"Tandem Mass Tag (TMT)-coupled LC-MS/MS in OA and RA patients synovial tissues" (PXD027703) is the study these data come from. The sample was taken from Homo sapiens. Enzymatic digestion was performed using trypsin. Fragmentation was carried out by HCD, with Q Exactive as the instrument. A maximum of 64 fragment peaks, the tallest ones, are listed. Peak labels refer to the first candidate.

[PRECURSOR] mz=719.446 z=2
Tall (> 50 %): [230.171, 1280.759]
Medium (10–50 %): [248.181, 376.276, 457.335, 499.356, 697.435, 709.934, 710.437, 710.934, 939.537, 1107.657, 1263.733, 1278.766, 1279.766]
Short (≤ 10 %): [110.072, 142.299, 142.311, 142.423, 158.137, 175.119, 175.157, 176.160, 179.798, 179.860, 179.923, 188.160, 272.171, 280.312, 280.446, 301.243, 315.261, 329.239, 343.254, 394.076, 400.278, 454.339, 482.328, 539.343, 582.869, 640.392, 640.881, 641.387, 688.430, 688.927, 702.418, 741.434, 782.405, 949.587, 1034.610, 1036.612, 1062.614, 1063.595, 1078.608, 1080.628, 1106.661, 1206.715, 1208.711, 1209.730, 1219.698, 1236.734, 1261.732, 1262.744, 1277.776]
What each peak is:
- 376.276: y(1)
- 539.343: y(2)
- 640.392: y(3)
- 741.434: y(4)
- 939.537: y(6)
- 343.254: b(1)
- 499.356: b(2)
- 1062.614: b(7)
- 1078.608: y(7)-NH3
- 482.328: b(2)-NH3
- 315.261: a(1)
- 710.437: precursor-H2O++
- 710.934: precursor-NH3++
- 230.171: cleaved tag
ID: [+229.1629]-LRPTTTYK[+229.1629]
Probability correct: 99%
Modifications: a TMT 6/10/11-plex tag on the N-terminus and a TMT 6/10/11-plex tag on K8
Molecular formula: C60[13C]8H114N14[15N]2O17
Calculated monoisotopic mass: 1436.8757 Da
Explained intensity: 34%
Backbone bonds with an ion: 6 of 7
Protein: Titin (TTN, Q8WZ42)
Taxon: Homo sapiens
Neutral mass: 1436.877 Da
Order not fixed by the main ion series: P3-T4